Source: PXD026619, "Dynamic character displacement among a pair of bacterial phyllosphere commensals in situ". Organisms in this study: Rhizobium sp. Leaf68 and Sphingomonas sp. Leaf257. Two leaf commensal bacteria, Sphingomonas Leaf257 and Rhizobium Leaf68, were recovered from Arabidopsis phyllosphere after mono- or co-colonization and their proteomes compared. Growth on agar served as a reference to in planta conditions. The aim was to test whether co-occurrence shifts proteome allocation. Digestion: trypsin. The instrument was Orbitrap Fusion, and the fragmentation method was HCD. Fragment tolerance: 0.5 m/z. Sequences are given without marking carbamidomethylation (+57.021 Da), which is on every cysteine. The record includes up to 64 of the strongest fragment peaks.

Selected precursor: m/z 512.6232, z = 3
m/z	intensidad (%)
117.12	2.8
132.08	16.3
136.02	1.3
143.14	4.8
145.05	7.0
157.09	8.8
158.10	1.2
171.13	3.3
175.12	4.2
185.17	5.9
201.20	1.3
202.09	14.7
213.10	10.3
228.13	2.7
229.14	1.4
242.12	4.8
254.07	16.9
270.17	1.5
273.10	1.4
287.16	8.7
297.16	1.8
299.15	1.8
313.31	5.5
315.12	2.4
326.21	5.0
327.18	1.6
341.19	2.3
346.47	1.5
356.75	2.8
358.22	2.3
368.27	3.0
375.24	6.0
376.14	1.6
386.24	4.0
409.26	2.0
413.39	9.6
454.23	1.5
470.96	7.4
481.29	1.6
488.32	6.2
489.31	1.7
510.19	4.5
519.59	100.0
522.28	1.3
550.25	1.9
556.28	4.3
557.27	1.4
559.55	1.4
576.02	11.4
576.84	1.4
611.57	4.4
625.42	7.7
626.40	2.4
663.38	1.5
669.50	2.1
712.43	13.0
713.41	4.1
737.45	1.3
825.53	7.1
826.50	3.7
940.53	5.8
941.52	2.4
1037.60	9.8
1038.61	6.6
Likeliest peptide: SGGLALPDLSHITVR (confidence 99%)
Modified residues: none | Calculated mass: 1534.8467 Da | Precursor error: +0.7 ppm | Backbone bonds with an ion: 12 of 14 | From protein: Efflux RND transporter periplasmic adaptor subunit (N4G62_00445, A0ABU5LKP7) | Residues the ladder does not order: S1-G2, T13-V14
Fragment annotation: 117.12 is a2, 145.05 is b2, 157.09 is y1-H2O, 175.12 is y1, 202.09 is b3, 287.16 is a4, 313.31 is y5^2, 315.12 is b4, 368.27 is b5-H2O, 375.24 is y3, 376.14 is y3 M+1, 386.24 is b5, 413.39 is y7^2, 470.96 is y8^2, 488.32 is y4, 489.31 is y4 M+1, 519.59 is y9^2, 576.02 is y10^2, 611.57 is y11^2, 625.42 is y5, 626.40 is y5 M+1, 712.43 is y6, 713.41 is y6 M+1, 825.53 is y7, 826.50 is y7 M+1, 940.53 is y8, 941.52 is y8 M+1, 1037.60 is y9, 1038.61 is y9 M+1